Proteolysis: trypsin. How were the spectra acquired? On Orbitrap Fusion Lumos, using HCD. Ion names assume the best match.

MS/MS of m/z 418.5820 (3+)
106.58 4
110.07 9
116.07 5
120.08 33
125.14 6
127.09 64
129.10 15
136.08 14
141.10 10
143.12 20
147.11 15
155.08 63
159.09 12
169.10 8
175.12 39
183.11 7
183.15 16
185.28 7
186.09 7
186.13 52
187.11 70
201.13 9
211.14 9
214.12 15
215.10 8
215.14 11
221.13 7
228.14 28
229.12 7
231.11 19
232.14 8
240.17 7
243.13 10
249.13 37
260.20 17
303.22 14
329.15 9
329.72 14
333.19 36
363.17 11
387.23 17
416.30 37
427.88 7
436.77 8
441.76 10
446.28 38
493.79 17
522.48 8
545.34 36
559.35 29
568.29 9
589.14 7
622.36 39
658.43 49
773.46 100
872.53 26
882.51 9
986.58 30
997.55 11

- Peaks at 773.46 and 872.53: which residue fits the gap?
  The match is valine (V): gap 99.07, residue mass 99.07.

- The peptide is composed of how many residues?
  Number of residues: 11.

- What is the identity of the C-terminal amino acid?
  R (arginine).

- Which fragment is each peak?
    175.12 y1
  303.22 y2
  416.30 y3
  545.34 y4
  658.43 y5
  329.72 y5++
  773.46 y6
  387.23 y6++
  872.53 y7
  436.77 y7++
  986.58 y8
  493.79 y8++
  155.08 b2
  127.09 a2
  240.17 a3
  329.15 int(NVD)

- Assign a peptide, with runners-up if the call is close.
  GPINVDLELKR 0.99

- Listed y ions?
  y1, y2, y3, y4, y5, y6, y7 and y8.